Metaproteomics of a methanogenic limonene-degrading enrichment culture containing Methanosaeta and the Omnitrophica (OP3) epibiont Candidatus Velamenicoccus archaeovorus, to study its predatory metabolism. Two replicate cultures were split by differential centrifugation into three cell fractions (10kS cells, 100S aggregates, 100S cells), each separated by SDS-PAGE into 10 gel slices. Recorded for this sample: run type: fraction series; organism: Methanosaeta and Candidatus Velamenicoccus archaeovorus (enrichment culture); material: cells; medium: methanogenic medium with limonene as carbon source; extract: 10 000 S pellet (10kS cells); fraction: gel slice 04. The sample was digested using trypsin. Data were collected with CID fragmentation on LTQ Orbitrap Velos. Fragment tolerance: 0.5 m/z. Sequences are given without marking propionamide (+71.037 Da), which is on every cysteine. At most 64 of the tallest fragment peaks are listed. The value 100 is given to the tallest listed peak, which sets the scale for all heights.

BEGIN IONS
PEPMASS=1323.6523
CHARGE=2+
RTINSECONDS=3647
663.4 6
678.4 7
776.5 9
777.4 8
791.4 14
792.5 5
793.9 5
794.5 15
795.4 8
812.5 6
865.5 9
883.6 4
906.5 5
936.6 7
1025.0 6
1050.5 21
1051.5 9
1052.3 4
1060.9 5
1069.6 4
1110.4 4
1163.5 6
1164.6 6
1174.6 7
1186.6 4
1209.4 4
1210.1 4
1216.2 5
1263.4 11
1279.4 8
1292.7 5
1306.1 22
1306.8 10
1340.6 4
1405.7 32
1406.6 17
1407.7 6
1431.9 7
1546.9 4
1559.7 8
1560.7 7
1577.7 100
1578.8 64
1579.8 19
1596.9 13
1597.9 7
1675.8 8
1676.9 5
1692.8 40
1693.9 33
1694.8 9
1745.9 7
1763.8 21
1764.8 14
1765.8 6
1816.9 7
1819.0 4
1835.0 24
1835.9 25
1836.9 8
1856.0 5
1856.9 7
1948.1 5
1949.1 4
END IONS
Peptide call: EVAQVATIAAN[+0.9840]GDNKIGSDIAEAMEK, probability 99%
PTMs: deamidation on N11 | Measured neutral mass: 2645.290 Da | Residues the ladder does not order: E1-A6, T7-I8, G12-D13, N14-K15, G17-S18, A21-K26
Labelled peaks: y6 = 678.4, y7 = 791.4, y8 = 906.5, y10 = 1050.5, y11 = 1163.5, y13 = 1405.7, y15 = 1577.7, y16 = 1692.8, y17 = 1763.8, y18 = 1835.0, y20++ = 1025.0, b8 = 812.5, b9 = 883.6, b11 = 1069.6, b16 = 1596.9, b19 = 1856.0, y15-H2O = 1559.7, y16-NH3 = 1675.8, y17-H2O = 1745.9, y18-H2O = 1816.9, b8-H2O = 794.5, b9-H2O = 865.5, b10-H2O = 936.6, y7 isotope = 792.5, y13 isotope = 1406.6, y15 isotope = 1578.8, b16 isotope = 1597.9, y16-NH3 isotope = 1676.9, y16 isotope = 1693.9, y17 isotope = 1764.8, y18 isotope = 1835.9, b19 isotope = 1856.9